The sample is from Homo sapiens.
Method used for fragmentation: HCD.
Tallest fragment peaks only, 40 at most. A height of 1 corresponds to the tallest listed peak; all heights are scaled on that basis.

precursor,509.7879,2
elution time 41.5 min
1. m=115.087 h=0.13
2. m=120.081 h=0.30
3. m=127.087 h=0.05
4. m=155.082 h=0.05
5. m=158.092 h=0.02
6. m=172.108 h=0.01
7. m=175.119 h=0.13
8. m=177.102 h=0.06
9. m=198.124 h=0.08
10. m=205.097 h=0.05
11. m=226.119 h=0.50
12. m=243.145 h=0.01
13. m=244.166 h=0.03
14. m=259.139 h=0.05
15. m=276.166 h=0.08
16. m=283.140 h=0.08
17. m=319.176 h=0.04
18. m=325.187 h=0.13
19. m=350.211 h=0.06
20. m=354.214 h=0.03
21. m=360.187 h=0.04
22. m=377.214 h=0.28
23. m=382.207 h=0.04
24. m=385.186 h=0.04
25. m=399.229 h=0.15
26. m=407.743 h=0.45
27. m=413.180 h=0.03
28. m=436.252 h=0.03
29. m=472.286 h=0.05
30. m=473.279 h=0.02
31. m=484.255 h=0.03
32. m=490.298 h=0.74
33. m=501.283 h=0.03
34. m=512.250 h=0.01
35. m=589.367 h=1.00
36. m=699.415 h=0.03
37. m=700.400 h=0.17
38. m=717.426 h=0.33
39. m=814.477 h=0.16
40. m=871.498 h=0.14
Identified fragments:
  175.119 y1
  276.166 y2
  377.214 y3
  490.298 y4
  589.367 y5
  717.426 y6
  814.477 y7
  407.743 y7(2+)
  871.498 y8
  436.252 y8(2+)
  205.097 b2
  158.092 y1-NH3
  259.139 y2-NH3
  360.187 y3-NH3
  472.286 y4-H2O
  699.415 y6-H2O
  700.400 y6-NH3
  350.211 y6-H2O(2+)
  399.229 y7-NH3(2+)
  413.180 b4-NH3
  512.250 b5-NH3
  177.102 a2
  127.087 int(GP-CO)
  155.082 int(GP)
  198.124 int(PQ-CO)
  226.119 int(PQ)
  283.140 int(GPQ)
  325.187 int(PQV)
  382.207 int(GPQV)
  120.081 immonium F
Best candidate: FGPQVLTTR
Chance of being right: 99%
Mods: none | Calculated mass: 1017.5607 Da | Matched intensity: 93% | Species: Homo sapiens | Precursor neutral mass: 1017.561 Da | Order not fixed by the main ion series: none